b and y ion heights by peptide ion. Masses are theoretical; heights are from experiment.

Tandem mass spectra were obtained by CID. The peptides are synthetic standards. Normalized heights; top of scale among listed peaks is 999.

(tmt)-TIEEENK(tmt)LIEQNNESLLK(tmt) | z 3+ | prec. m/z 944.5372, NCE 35
productMz: 301.726 | height: 30 | ann: y3²⁺
productMz: 331.218 | height: 90 | ann: b1
productMz: 345.242 | height: 10 | ann: y4²⁺
productMz: 376.276 | height: 460 | ann: y1
productMz: 444.302 | height: 100 | ann: b2
productMz: 466.784 | height: 10 | ann: y6²⁺
productMz: 489.360 | height: 300 | ann: y2
productMz: 523.806 | height: 20 | ann: y7²⁺
productMz: 573.345 | height: 190 | ann: b3
productMz: 587.835 | height: 60 | ann: y8²⁺
productMz: 602.444 | height: 160 | ann: y3
productMz: 652.356 | height: 460 | ann: y9²⁺
productMz: 689.476 | height: 450 | ann: y4
productMz: 702.387 | height: 160 | ann: b4
productMz: 708.898 | height: 809 | ann: y10²⁺
productMz: 765.440 | height: 999 | ann: y11²⁺
productMz: 818.518 | height: 200 | ann: y5
productMz: 829.474 | height: 579 | ann: b10²⁺
productMz: 831.430 | height: 230 | ann: b5
productMz: 893.504 | height: 500 | ann: b11²⁺
productMz: 932.561 | height: 330 | ann: y6
productMz: 945.473 | height: 20 | ann: b6
productMz: 950.525 | height: 90 | ann: b12²⁺
productMz: 1001.091 | height: 130 | ann: y13²⁺
productMz: 1007.547 | height: 120 | ann: b13²⁺
productMz: 1046.604 | height: 240 | ann: y7
productMz: 1065.612 | height: 90 | ann: y14²⁺
productMz: 1072.068 | height: 210 | ann: b14²⁺
productMz: 1115.584 | height: 140 | ann: b15²⁺
productMz: 1130.133 | height: 150 | ann: y15²⁺
productMz: 1172.126 | height: 140 | ann: b16²⁺
productMz: 1174.663 | height: 260 | ann: y8
productMz: 1194.655 | height: 170 | ann: y16²⁺
productMz: 1228.668 | height: 340 | ann: b17²⁺
productMz: 1251.197 | height: 90 | ann: y17²⁺
productMz: 1302.731 | height: 140 | ann: b7
productMz: 1303.706 | height: 360 | ann: y9
productMz: 1415.815 | height: 100 | ann: b8
productMz: 1416.790 | height: 150 | ann: y10
productMz: 1528.899 | height: 100 | ann: b9
productMz: 1529.874 | height: 130 | ann: y11
productMz: 1657.941 | height: 80 | ann: b10
productMz: 1786.000 | height: 20 | ann: b11

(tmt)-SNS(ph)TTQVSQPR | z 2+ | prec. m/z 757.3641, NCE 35
productMz: 272.172 | height: 80 | ann: y2
productMz: 317.202 | height: 30 | ann: b1
productMz: 400.230 | height: 40 | ann: y3
productMz: 431.245 | height: 50 | ann: b2
productMz: 487.262 | height: 150 | ann: y4
productMz: 586.331 | height: 120 | ann: y5
productMz: 699.291 | height: 999 | ann: b4
productMz: 714.389 | height: 80 | ann: y6
productMz: 815.437 | height: 80 | ann: y7
productMz: 916.485 | height: 270 | ann: y8
productMz: 928.397 | height: 30 | ann: b6
productMz: 1027.466 | height: 100 | ann: b7
productMz: 1083.483 | height: 20 | ann: y9
productMz: 1197.526 | height: 10 | ann: y10
productMz: 1242.557 | height: 60 | ann: b9
productMz: 1339.609 | height: 10 | ann: b10

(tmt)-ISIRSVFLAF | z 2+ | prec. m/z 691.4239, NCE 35
productMz: 237.123 | height: 10 | ann: y2
productMz: 343.254 | height: 90 | ann: b1
productMz: 350.207 | height: 30 | ann: y3
productMz: 393.755 | height: 30 | ann: b5²⁺
productMz: 420.242 | height: 10 | ann: y7²⁺
productMz: 443.290 | height: 40 | ann: b6²⁺
productMz: 516.824 | height: 250 | ann: b7²⁺
productMz: 543.370 | height: 70 | ann: b3
productMz: 573.366 | height: 539 | ann: b8²⁺
productMz: 596.344 | height: 30 | ann: y5
productMz: 608.884 | height: 999 | ann: b9²⁺
productMz: 839.477 | height: 20 | ann: y7
productMz: 885.572 | height: 40 | ann: b6
productMz: 1032.640 | height: 70 | ann: b7
productMz: 1039.594 | height: 120 | ann: y9
productMz: 1145.724 | height: 40 | ann: b8
productMz: 1216.761 | height: 20 | ann: b9

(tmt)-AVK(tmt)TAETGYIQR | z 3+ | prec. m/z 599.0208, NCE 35
productMz: 175.119 | height: 95 | ann: y1
productMz: 301.207 | height: 143 | ann: b1
productMz: 303.178 | height: 24 | ann: y2
productMz: 379.270 | height: 143 | ann: b3²⁺
productMz: 400.276 | height: 119 | ann: b2
productMz: 416.262 | height: 166 | ann: y3
productMz: 429.794 | height: 262 | ann: b4²⁺
productMz: 433.722 | height: 48 | ann: y7²⁺
productMz: 465.313 | height: 380 | ann: b5²⁺
productMz: 519.764 | height: 48 | ann: y9²⁺
productMz: 529.834 | height: 500 | ann: b6²⁺
productMz: 579.325 | height: 166 | ann: y4
productMz: 580.358 | height: 309 | ann: b7²⁺
productMz: 608.869 | height: 523 | ann: b8²⁺
productMz: 636.346 | height: 119 | ann: y5
productMz: 690.400 | height: 999 | ann: b9²⁺
productMz: 698.393 | height: 262 | ann: y10²⁺
productMz: 737.394 | height: 428 | ann: y6
productMz: 746.942 | height: 833 | ann: b10²⁺
productMz: 747.927 | height: 428 | ann: y11²⁺
productMz: 810.972 | height: 619 | ann: b11²⁺
productMz: 866.437 | height: 190 | ann: y7
productMz: 937.474 | height: 119 | ann: y8
productMz: 1038.521 | height: 143 | ann: y9